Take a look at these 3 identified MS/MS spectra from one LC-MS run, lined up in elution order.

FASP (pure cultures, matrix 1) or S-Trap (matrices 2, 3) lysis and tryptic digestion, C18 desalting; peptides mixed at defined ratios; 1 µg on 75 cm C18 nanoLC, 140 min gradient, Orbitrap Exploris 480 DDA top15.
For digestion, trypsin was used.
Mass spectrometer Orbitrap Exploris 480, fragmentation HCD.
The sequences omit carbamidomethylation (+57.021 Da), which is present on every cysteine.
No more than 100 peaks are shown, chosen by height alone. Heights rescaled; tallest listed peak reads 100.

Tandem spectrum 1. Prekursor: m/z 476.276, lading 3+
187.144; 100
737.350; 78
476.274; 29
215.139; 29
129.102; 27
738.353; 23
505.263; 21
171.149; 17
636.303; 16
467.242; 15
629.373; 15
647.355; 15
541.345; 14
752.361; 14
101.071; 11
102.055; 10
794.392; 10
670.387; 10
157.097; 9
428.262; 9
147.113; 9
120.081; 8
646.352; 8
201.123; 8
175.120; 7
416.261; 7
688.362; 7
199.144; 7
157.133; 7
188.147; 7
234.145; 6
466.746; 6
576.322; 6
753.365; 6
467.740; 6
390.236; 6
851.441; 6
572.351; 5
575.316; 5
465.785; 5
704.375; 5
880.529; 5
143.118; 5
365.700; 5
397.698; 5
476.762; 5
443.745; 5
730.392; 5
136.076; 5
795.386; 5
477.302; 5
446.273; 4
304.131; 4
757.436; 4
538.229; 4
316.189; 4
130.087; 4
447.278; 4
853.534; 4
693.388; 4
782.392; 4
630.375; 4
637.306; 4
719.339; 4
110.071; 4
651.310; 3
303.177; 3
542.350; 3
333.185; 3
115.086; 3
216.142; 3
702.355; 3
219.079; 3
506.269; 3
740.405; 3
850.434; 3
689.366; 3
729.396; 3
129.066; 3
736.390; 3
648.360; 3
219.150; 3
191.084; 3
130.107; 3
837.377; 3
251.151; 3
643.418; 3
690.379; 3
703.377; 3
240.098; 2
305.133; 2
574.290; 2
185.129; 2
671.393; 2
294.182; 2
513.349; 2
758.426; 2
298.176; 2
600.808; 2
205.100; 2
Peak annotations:
* 476.274 = p(3+)
* 629.373 = y6
* 541.345 = b5
* 101.071 = imm(Q)
* 102.055 = imm(E)
* 670.387 = b6
* 428.262 = b4
* 120.081 = b2-17(2+)
* 175.120 = y1
* 416.261 = y3
* 572.351 = y5
* 443.745 = y8(2+)
* 757.436 = y7
* 630.375 = y6 M+1
* 303.177 = y2
* 542.350 = b5 M+1
* 740.405 = y7-17
* 671.393 = b6 M+1
* 513.349 = a5
Suggested sequence: RVTALEQGGVIQR
Confidence: 0.90
Runners-up: -
Calculated mass: 1425.8052 Da
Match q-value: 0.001
Probably co-isolated: GVM[Oxidation]AELTGR, 2+, precursor 475.24. Ions: b2 157.097, b3 304.131, y4 446.273, y5 575.316, y6 646.352

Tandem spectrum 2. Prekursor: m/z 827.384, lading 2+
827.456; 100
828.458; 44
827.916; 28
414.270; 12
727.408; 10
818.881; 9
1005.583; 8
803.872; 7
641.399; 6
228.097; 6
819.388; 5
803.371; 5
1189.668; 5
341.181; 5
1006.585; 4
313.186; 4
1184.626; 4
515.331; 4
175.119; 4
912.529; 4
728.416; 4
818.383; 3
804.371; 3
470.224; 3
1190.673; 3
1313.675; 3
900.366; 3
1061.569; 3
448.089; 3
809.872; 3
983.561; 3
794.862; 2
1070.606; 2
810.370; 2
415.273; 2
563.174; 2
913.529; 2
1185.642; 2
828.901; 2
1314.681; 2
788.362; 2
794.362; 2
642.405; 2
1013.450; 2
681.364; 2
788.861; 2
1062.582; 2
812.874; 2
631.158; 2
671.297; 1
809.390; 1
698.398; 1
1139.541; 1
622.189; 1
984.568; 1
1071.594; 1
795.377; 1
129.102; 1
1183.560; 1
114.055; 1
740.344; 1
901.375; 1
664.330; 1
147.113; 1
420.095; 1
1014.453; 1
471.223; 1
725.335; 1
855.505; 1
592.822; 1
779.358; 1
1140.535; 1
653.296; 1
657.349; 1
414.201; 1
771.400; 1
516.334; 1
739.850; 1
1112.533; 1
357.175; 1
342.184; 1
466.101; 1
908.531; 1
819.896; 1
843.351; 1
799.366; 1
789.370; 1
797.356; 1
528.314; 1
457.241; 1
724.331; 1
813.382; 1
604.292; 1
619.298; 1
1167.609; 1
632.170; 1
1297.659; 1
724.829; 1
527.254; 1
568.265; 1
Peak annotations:
* 818.881 = p-17(2+)
* 819.388 = p-17(2+) M+1
* 175.119 = y1
* 818.383 = p-18(2+)
* 900.366 = y8
* 1013.450 = y9
* 1183.560 = y11
* 901.375 = y8 M+1
* 1014.453 = y9 M+1
* 1112.533 = y10
* 819.896 = p-17(2+) M+2
* 843.351 = y7
Suggested sequence: QADGVAVIGPDEPDDR
Confidence: 0.90
Runners-up: -
Calculated mass: 1652.7642 Da
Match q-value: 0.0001

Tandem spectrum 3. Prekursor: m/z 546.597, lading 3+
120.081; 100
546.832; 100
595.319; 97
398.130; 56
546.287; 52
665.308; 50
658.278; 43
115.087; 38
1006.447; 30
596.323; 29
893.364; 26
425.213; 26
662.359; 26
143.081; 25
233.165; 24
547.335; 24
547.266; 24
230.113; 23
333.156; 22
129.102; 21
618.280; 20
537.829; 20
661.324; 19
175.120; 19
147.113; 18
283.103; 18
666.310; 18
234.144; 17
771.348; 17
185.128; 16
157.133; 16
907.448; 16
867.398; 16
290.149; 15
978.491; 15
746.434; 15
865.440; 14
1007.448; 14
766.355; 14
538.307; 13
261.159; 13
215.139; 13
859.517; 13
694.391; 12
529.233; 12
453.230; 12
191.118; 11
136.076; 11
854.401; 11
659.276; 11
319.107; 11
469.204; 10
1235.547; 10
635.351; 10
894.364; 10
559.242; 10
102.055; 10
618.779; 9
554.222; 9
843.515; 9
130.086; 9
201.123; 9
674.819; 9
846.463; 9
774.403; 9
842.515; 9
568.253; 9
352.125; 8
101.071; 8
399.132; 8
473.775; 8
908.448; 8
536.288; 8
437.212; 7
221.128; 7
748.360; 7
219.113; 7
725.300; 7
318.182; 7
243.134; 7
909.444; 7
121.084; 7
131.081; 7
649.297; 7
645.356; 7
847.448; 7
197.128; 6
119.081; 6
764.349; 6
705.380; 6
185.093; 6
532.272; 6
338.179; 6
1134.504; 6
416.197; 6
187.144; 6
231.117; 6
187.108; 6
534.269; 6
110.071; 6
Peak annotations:
* 120.081 = imm(F)
* 115.087 = a2
* 1006.447 = y8
* 893.364 = y7
* 143.081 = b2
* 129.102 = y1-18
* 618.280 = y10(2+)
* 147.113 = y1
* 290.149 = b3
* 1007.448 = y8 M+1
* 136.076 = imm(Y)
* 1235.547 = y10
* 894.364 = y7 M+1
* 559.242 = y9-17(2+)
* 102.055 = imm(E)
* 618.779 = y10(2+) M+1
* 130.086 = y1-17
* 674.819 = y11(2+)
* 101.071 = imm(Q)
* 748.360 = y12(2+)
* 121.084 = imm(F) M+1
* 649.297 = y5
* 1134.504 = y9
* 534.269 = y4
* 110.071 = imm(H)
Suggested sequence: AAFLTQIEDDHSYK
Confidence: 0.99
Runners-up: -
Calculated mass: 1636.7733 Da
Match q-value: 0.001
Probably co-isolated: ARGEDELTTPDFMR, 3+, precursor 546.59. Ions: y1 175.120, y3 453.230, b5 529.233, y4 568.253, b6 658.278, y5 665.308, y6 766.355, y7 867.398